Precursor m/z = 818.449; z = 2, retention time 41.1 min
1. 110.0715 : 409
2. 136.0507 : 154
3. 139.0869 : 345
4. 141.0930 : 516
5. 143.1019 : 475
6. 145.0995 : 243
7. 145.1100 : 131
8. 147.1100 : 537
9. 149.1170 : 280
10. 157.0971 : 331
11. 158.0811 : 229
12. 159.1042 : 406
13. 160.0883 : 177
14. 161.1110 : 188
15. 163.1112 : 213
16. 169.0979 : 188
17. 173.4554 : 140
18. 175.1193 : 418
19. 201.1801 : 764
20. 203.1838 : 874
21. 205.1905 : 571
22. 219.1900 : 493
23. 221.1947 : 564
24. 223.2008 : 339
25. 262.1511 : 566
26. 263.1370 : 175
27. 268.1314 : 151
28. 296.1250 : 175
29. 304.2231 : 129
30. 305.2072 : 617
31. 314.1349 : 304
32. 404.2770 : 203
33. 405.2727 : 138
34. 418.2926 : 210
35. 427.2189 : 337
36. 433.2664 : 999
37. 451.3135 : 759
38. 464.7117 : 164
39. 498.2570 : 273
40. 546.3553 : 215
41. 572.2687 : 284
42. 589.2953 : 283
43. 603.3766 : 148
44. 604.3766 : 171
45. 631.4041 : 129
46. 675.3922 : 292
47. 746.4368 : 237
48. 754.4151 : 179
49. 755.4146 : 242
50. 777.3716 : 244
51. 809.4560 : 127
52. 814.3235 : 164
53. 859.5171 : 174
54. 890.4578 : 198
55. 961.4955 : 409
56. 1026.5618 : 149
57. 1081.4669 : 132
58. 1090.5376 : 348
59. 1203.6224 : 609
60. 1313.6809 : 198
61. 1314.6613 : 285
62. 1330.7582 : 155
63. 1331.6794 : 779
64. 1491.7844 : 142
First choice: (itraq8)-QLEALSTPTESR, probability 99%
Chemical formula: C62[13C]7H118N19[15N]O25; Monoisotopic mass: 1634.8782 Da; Share of listed intensity explained: 26%; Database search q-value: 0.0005; Observed mass: 1634.883 Da; Termini: one end was not made by the enzyme; Residues whose order the peaks leave open: S6-T7, P8-E10
Peak identities:
175.1193: y_1
262.1511: y_2
589.2953: y_5
777.3716: y_7
890.4578: y_8
961.4955: y_9
1090.5376: y_10
1203.6224: y_11
433.2664: b_1
546.3553: b_2
675.3922: b_3
746.4368: b_4
859.5171: b_5
572.2687: y_5-NH3
405.2727: a_1

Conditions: The biological material was derived from Sus scrofa domesticus. The sample was digested using trypsin. Fragmentation: HCD; instrument: Orbitrap Fusion.